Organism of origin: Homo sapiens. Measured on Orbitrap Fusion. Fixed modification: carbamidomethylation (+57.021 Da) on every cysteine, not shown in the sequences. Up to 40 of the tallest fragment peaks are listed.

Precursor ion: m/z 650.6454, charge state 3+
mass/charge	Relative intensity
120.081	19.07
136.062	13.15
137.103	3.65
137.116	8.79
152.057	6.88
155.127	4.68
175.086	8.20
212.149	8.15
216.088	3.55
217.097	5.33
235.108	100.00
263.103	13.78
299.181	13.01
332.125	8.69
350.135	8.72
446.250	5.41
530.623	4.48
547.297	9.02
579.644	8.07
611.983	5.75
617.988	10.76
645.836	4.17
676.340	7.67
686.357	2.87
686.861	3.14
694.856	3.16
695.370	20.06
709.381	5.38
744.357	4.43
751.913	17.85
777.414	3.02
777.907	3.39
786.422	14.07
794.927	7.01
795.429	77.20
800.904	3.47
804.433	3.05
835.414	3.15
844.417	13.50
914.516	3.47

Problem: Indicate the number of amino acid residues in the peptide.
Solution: 16 residues in total.

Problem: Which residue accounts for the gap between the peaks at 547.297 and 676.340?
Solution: Observed 129.043, residue mass 129.043, matched to glutamate (E).

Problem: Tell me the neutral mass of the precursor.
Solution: Computed: 1948.914 Da. Method: (m/z − 1.00728) × 3.

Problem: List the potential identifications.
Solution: DFSLVR[Label:13C(6)15N(4)]ENS[Phospho]K[Label:13C(6)15N(2)]ETFSGK[Label:13C(6)15N(2)]
Posterior probability: 0.99

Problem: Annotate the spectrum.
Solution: Imm-F at 120.081, y1-H2O at 137.116, y1 at 155.127, y2 at 212.149, a2 at 235.108, b2 at 263.103, y3 at 299.181, b3-H2O at 332.125, b3 at 350.135, y4 at 446.250, y5 at 547.297, prec-H3PO4^3 at 617.988, y11-H3PO4^2 at 645.836, y6 at 676.340, y12-H3PO4^2 at 695.370, y12^2 at 744.357, y13-H3PO4^2 at 751.913, y7-NH3 at 795.429, y13^2 at 800.904, y14-H2O^2 at 835.414, y14^2 at 844.417

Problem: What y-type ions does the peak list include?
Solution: y1, y2, y3, y4, y5, y6, y12, y13 and y14.

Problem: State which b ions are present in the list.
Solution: b2 and b3.